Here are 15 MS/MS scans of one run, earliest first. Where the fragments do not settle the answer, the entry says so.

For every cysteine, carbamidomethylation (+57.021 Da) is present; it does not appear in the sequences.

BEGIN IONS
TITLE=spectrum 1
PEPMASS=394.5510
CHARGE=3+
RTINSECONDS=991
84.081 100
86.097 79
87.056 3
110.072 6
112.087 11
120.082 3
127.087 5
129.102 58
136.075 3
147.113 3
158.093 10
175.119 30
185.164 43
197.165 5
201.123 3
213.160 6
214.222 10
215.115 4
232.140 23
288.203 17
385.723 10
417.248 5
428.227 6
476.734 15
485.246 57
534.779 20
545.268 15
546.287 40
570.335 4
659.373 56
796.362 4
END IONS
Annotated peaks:
ion	m/z
y1 +R	175.119
y2 +G	232.140
y5 +PSE	545.268
y8²⁺ +GPR	428.227
y9²⁺ +N	485.246
y10²⁺ +V	534.779
b2 +LV	213.160
y1-NH3	158.093
y2-NH3	215.115
y9-NH3²⁺	476.734
a2	185.164
immonium L/I	86.097
immonium N	87.056
immonium R-NH3	112.087
Shortlist:
#1 LVNGPRPSEGR: 95%

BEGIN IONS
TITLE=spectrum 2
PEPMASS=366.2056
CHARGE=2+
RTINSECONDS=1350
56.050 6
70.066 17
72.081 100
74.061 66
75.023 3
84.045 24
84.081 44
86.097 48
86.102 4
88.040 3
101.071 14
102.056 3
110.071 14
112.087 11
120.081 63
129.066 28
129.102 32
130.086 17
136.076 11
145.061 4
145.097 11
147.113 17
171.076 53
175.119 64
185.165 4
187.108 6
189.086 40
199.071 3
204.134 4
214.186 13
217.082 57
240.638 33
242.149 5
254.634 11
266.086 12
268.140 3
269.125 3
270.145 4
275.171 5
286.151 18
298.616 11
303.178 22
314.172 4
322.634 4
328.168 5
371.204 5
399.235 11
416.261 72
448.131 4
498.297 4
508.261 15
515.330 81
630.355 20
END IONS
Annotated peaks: no assignments
Shortlist: no confident match

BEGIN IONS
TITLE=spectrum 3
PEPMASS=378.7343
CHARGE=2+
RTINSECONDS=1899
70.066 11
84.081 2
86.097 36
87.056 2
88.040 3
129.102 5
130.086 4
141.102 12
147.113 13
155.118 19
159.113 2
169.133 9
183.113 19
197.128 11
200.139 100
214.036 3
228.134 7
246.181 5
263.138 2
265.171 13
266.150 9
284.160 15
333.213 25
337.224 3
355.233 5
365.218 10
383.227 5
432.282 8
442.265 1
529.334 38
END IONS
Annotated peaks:
ion	m/z
y1 +K	147.113
y2 +V	246.181
y3 +S	333.213
y4 +V	432.282
y5 +P	529.334
y5²⁺	265.171
b2 +NI	228.134
y1-H2O	129.102
y1-NH3	130.086
a1	87.056
a2	200.139
int PV-CO	169.133
int PV	197.128
int PVS-H2O	266.150
int PVS	284.160
int PVSV	383.227
immonium P	70.066
immonium K-NH3	84.081
immonium L/I	86.097
Shortlist:
#1 NIPVSVK: 90%

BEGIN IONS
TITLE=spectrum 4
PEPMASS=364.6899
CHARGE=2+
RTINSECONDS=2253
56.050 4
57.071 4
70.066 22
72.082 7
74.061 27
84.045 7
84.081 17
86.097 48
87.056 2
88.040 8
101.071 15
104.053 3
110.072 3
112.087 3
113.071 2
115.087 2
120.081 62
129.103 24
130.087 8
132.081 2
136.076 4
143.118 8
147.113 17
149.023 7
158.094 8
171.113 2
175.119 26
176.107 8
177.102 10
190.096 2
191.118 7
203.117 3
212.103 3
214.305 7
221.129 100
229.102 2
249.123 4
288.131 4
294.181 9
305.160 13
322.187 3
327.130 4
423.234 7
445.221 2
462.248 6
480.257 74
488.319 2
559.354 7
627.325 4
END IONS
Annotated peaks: no assignments
Shortlist: no confident match

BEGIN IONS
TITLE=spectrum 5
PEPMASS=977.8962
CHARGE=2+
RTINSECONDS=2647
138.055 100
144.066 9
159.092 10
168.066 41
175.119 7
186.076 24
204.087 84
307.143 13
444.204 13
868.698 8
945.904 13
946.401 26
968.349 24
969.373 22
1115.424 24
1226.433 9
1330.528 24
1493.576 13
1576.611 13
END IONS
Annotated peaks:
ion	m/z
y2 +CK	307.143
y3 +H	444.204
y7	968.349
y8 +F	1115.424
y11 +YSQ	1493.576
y12-CH4SO	1576.611
parent-CH4SO²⁺	945.904
immonium W	159.092
parent-CH4SO²⁺ M+1	946.401
Shortlist:
#1 KWM[+15.9949]YSQFGCFCHCK: 90%

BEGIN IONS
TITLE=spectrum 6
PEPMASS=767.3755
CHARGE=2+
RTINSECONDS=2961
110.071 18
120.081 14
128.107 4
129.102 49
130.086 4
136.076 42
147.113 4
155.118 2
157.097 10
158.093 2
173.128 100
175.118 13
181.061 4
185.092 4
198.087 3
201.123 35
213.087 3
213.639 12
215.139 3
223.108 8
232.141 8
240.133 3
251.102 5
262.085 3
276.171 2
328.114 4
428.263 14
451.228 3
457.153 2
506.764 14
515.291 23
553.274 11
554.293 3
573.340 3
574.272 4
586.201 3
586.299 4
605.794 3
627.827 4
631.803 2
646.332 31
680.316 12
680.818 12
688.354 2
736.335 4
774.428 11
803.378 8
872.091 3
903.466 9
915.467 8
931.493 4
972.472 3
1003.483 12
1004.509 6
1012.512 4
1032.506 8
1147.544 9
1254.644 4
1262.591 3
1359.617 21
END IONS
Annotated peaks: no assignments
Shortlist: no peptide assigned

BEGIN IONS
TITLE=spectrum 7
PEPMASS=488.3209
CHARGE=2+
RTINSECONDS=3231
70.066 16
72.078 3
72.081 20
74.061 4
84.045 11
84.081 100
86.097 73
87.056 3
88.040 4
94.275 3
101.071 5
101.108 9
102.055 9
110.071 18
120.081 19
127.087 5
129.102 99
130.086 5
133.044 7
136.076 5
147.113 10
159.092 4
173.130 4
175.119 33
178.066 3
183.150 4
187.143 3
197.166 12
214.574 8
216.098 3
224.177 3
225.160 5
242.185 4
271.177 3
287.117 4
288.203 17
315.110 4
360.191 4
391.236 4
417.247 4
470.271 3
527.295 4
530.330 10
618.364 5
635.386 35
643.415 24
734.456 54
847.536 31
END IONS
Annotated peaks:
ion	m/z
y1 +R	175.119
y2 +I	288.203
y5 +FSI	635.386
y6 +V	734.456
y7 +L	847.536
b2 +KL	242.185
y2-NH3	271.177
y5-NH3	618.364
b2-H2O	224.177
b2-NH3	225.160
a1	101.108
immonium V	72.081
immonium K-NH3	84.081
immonium L/I	86.097
immonium F	120.081
Shortlist:
#1 KLVFSIIR: 90%

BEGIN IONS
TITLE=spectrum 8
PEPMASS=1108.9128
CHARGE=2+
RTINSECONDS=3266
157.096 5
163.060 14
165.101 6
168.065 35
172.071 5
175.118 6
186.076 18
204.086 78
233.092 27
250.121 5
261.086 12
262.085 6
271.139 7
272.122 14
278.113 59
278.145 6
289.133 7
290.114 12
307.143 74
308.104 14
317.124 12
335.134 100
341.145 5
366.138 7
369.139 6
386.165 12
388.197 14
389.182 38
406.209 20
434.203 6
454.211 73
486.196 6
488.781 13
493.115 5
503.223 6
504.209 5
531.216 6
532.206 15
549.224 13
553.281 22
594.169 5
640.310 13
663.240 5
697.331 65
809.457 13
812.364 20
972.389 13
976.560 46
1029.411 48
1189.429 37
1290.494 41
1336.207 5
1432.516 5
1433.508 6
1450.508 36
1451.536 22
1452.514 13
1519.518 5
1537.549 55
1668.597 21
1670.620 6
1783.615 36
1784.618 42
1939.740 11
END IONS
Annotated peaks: no assignments
Shortlist: no peptide assigned

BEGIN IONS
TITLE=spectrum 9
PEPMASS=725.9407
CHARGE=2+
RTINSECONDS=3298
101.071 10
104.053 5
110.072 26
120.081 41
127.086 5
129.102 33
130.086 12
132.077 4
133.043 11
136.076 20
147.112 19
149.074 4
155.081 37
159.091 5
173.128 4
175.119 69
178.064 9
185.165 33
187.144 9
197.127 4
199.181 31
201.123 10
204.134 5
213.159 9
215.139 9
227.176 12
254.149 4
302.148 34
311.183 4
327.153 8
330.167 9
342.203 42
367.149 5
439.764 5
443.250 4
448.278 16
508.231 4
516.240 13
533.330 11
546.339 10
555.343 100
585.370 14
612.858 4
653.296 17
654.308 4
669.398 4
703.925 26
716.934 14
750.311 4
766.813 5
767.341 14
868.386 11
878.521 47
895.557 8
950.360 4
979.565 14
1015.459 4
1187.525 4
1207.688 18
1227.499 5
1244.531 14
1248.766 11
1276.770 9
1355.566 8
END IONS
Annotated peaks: no assignments
Shortlist: no reliable match

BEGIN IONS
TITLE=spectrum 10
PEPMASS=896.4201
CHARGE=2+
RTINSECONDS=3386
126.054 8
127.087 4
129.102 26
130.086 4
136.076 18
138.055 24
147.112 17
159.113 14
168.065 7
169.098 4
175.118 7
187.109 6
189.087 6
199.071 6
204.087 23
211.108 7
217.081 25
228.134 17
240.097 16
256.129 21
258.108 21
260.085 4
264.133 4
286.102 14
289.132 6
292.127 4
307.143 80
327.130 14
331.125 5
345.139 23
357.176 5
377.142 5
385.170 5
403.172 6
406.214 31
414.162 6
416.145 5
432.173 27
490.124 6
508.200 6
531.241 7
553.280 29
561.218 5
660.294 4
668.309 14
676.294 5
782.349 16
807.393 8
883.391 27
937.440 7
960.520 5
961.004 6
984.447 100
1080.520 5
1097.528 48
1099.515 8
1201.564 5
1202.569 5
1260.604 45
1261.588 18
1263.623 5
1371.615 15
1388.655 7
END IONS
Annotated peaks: no assignments
Shortlist: no reliable match

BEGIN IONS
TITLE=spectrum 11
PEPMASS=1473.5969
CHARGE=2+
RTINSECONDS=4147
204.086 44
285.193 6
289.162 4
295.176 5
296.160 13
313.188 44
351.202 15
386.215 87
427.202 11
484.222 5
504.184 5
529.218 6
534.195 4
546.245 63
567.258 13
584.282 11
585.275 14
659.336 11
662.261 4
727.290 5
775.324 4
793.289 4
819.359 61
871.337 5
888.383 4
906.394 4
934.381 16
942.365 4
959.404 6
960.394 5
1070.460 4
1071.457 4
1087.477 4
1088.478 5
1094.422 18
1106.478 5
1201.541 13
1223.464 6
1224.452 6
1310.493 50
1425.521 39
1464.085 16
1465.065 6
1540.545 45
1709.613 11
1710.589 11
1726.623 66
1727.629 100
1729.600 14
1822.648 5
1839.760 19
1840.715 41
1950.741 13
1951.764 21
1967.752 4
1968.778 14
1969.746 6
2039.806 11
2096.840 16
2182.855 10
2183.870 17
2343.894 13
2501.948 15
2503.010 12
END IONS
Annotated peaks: no assignments
Shortlist: unidentified

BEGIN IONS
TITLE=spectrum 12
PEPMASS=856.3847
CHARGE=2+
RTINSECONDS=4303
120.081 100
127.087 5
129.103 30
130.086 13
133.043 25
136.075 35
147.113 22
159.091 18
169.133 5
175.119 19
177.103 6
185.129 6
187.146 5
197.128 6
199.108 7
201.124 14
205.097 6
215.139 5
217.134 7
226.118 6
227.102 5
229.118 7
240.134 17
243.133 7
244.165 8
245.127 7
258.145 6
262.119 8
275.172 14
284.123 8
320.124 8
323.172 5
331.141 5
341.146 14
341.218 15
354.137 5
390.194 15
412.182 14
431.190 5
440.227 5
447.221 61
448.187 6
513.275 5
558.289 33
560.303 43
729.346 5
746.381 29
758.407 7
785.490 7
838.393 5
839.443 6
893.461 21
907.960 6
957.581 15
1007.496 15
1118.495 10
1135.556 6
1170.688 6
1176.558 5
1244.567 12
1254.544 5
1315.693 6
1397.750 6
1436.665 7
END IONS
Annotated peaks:
ion	m/z
y1 +K	147.113
y3 +NE	390.194
y4 +G	447.221
y5 +L	560.303
y6 +W	746.381
y7 +F	893.461
y8 +N	1007.496
y9 +Q	1135.556
y12 +GDE	1436.665
b5	448.187
y1-H2O	129.103
y1-NH3	130.086
y2-H2O	258.145
y6-NH3	729.346
int GF-CO	177.103
int GF	205.097
int NF	262.119
int FGD	320.124
immonium F	120.081
immonium W	159.091
Shortlist:
#1 AGFGDEQNFWLGNEK: 90%

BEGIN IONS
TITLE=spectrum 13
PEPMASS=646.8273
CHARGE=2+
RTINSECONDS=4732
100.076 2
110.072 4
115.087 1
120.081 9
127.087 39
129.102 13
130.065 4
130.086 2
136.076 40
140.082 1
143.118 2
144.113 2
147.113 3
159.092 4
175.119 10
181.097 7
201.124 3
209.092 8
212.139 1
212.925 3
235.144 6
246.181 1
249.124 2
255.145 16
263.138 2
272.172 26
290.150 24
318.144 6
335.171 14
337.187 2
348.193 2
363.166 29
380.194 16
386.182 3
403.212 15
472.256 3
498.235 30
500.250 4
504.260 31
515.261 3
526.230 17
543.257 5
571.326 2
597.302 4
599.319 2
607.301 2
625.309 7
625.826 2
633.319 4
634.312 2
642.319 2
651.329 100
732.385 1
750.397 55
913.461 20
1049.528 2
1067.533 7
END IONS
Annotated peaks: no assignments
Shortlist: unknown

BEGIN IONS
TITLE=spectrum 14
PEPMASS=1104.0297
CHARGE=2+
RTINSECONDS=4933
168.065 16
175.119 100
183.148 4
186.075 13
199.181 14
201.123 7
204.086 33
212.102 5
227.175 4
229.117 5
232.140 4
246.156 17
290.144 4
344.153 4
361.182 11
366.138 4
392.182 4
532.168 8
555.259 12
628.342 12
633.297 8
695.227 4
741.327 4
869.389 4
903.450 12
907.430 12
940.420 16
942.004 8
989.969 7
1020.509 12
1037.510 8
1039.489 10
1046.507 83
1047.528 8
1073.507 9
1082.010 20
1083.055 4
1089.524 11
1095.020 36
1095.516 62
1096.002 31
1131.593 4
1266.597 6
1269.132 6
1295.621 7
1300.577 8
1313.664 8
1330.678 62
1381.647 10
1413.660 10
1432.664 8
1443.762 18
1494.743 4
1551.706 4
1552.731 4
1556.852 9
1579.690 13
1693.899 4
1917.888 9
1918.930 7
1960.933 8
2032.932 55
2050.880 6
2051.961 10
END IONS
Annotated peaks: no assignments
Shortlist: no confident match

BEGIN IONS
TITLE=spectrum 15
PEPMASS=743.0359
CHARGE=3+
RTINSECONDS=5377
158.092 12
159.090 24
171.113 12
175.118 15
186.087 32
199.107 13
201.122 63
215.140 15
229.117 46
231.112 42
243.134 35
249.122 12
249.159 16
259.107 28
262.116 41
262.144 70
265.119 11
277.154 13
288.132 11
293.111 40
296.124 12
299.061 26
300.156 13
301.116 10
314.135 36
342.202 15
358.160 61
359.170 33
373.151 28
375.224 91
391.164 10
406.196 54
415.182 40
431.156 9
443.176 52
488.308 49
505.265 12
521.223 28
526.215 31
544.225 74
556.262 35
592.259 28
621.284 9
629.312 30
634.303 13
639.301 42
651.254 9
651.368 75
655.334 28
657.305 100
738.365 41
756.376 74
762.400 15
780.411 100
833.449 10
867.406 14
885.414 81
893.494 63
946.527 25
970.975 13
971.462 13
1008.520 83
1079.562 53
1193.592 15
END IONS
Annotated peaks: no assignments
Shortlist: not identified

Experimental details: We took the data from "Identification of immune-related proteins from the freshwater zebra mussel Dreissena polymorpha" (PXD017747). Derived from Dreissena polymorpha. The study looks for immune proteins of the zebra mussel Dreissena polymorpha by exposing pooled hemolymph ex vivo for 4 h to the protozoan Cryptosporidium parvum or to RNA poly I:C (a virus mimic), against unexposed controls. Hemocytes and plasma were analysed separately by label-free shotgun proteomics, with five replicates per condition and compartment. The proteins underwent trypsin digestion. Spectra from Q Exactive HF.